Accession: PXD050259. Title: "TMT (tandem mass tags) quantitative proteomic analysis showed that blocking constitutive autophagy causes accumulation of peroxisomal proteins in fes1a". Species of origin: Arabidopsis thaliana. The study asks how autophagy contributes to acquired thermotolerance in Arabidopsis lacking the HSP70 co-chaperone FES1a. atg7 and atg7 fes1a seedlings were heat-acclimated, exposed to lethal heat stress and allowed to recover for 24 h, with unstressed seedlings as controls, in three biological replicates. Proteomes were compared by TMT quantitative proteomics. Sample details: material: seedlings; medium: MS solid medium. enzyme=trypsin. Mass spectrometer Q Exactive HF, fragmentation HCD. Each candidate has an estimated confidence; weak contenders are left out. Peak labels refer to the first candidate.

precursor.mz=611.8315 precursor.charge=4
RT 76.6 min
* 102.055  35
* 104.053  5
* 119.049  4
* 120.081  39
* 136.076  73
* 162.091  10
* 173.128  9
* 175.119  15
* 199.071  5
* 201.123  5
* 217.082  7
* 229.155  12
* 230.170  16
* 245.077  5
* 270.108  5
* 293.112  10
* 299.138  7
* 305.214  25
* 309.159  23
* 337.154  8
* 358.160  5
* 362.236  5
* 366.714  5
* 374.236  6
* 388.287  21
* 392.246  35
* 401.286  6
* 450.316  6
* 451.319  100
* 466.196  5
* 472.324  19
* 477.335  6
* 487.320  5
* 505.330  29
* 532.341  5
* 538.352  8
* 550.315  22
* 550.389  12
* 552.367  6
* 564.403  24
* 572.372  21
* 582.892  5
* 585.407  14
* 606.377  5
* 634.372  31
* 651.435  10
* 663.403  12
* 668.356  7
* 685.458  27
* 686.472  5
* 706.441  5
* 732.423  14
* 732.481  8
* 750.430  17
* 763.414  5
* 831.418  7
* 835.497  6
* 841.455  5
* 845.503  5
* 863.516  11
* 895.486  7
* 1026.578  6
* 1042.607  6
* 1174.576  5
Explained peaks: {"175.119": "y1", "401.286": "y3", "472.324": "y4", "585.407": "y5", "732.481": "y6", "582.892": "y7(2+)", "841.455": "y12(2+)", "392.246": "b1", "505.330": "b2", "634.372": "b3", "763.414": "b4", "487.320": "b2-H2O", "477.335": "a2", "606.377": "a3", "102.055": "immonium E", "120.081": "immonium F", "305.214": "cleaved tag"}
Proposed sequence: (tmtpro)-SLEEGDDDDK(tmtpro)FLALLR, 0.90
Molecular formula: C95[13C]14H176N22[15N]4O36; Calculated monoisotopic mass: 2443.3092 Da; Precursor error: -5.0 ppm; Bond coverage: 10 of 15; Residues the ladder does not order: G5-D9